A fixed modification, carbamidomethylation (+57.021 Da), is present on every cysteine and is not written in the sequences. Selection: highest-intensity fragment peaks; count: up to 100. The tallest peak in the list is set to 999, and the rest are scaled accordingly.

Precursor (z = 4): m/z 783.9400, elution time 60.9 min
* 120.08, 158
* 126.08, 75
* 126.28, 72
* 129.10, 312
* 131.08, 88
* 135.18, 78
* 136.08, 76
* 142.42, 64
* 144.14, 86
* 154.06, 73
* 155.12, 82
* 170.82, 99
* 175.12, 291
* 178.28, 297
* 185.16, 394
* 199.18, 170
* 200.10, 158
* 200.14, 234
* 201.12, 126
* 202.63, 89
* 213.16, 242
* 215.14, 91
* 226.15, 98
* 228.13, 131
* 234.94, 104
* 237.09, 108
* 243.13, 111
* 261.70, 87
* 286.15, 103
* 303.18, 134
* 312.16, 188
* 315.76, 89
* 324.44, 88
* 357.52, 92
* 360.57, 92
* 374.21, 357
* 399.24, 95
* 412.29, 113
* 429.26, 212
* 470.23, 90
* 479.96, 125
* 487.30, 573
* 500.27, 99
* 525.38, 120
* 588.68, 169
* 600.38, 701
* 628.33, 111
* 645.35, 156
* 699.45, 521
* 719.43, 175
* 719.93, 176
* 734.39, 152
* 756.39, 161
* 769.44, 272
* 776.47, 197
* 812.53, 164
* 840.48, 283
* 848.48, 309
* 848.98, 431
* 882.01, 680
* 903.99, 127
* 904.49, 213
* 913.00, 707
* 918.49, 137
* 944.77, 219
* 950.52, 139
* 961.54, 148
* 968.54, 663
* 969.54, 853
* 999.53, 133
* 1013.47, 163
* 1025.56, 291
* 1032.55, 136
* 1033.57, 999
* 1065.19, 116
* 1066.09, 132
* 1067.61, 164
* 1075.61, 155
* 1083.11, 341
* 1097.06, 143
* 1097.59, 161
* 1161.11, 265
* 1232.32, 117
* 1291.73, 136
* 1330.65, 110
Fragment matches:
mz,ion
1033.57,y17²⁺
969.54,y16²⁺
913.00,y15²⁺
600.38,y5
968.54,b9
487.30,y4
699.45,y6
848.98,y14²⁺+i
185.16,a2
374.21,y3
1083.11,y18²⁺
848.48,y14²⁺
175.12,y1
840.48,b8
769.44,b7
1161.11,b20²⁺
213.16,b2
200.14,internal AK
904.49,y15-NH3²⁺
1067.61,b10
812.53,y7
200.10,internal AQ
950.52,y24³⁺
1032.55,b18²⁺
1291.73,b12-NH3
303.18,y2
228.13,internal QV
903.99,y15-H2O²⁺
525.38,b5
412.29,b4
243.13,internal LE
286.15,y2-NH3
215.14,internal LE-CO
Match: LVAKLEDAQVQLENNRLEQELVLLAQR
Probability correct: 99%
Formula: C136H234N40O44
Precursor mass error: +0.2 ppm
Cleavages seen: 19 of 26
Taxon: Escherichia coli

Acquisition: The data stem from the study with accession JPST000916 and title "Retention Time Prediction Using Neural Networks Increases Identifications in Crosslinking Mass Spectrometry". Species sampled: Escherichia coli. Sample details: material: Fanconi anaemia monoubiquitin ligase complex; extract: SCX fractionation; fraction: SCX 25 to 28. The protease here was trypsin. MS/MS acquired on Q Exactive.